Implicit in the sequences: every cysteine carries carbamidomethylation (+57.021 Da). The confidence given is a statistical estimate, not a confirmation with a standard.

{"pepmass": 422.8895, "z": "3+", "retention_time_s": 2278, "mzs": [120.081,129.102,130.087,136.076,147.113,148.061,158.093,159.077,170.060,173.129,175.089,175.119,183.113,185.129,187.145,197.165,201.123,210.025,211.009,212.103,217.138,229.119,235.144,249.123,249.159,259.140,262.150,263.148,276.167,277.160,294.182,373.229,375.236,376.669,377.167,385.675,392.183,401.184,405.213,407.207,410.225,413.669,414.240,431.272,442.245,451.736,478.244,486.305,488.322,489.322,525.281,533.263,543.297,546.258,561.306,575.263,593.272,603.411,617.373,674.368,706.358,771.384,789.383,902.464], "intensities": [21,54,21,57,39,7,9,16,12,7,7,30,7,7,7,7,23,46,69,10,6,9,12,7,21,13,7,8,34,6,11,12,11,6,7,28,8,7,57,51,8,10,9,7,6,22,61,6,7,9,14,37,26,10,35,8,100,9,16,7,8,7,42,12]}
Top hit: KMISTLDAMTR
How sure: 99%
PTMs: none
Elemental formula: C52H95N15O17S2
Calculated monoisotopic mass: 1265.6472 Da
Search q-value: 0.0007
From protein: Serpin peptidase inhibitor, clade A (alpha-1 antiproteinase, antitrypsin), member 10b (serpina10b, A0A8C4EM21)
Species: Dicentrarchus labrax
Precursor neutral mass: 1265.647 Da
Peak labels:
y(5): 593.272
y(4): 478.244
y(3): 407.207
b(5): 561.306
y(2): 276.167
y(1): 175.119
b(5)-H2O: 543.297
y(2)-NH3: 259.140
b(3): 373.229
y(1)-NH3: 158.093
y(5)-H2O: 575.263
y(6): 706.358
b(4)-H2O: 442.245

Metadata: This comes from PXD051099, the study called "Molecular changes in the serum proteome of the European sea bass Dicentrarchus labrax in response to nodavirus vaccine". The sample was obtained from Dicentrarchus labrax. Experimental condition: material: blood serum. Proteolysis: trypsin. Mass spectrometer: Orbitrap Exploris 480.